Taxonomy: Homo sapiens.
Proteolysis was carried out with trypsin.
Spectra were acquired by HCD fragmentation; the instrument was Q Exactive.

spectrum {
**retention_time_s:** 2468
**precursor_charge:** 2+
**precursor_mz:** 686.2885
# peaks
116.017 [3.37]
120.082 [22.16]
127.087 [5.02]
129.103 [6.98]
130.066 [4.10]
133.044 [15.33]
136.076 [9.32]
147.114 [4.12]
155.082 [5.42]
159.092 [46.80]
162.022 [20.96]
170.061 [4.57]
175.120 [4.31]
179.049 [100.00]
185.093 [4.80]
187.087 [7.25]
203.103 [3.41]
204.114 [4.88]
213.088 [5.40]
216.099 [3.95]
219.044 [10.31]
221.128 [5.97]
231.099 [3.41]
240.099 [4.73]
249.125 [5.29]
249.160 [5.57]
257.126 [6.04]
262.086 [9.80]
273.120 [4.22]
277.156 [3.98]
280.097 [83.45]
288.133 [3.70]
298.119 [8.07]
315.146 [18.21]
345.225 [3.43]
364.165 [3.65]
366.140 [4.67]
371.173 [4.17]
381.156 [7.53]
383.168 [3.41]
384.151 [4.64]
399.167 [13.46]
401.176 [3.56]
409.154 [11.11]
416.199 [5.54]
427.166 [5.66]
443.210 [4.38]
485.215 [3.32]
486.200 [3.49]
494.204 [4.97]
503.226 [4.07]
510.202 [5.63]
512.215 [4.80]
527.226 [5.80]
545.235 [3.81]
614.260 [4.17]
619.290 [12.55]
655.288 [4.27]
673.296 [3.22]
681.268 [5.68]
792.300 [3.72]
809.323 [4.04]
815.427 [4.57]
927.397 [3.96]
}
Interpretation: ETWQQGNTFTC[Carbamidomethyl]
Match probability: 0.99
Could also be: -
Mods: carbamidomethylation on C11; Theoretical neutral mass: 1370.5561 Da; Matched intensity: 66%; Bonds covered: 6 of 10; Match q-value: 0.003; Neutral mass: 1370.562 Da; Order taken from the database: E1-T2, W3-Q4, G6-T8
Annotation:
  120.082 imm(F)
  133.044 imm(C(cam))
  159.092 imm(W)
  179.049 y1+
  203.103 a2+
  213.088 b2-H2O+
  216.099 int NT
  221.128 int TF-CO
  231.099 b2+
  249.125 int TF
  257.126 int QQ
  262.086 y2-H2O+
  273.120 int GNT
  280.097 y2+
  288.133 int TW
  315.146 int WQ
  399.167 b3-H2O+
  409.154 y3-H2O+
  427.166 y3+
  510.202 y4-H2O+
  527.226 b4-H2O+
  545.235 b4+
  655.288 b5-H2O+
  673.296 b5+
  681.268 y6-H2O+
  809.323 y7-H2O+
  927.397 b8-H2O+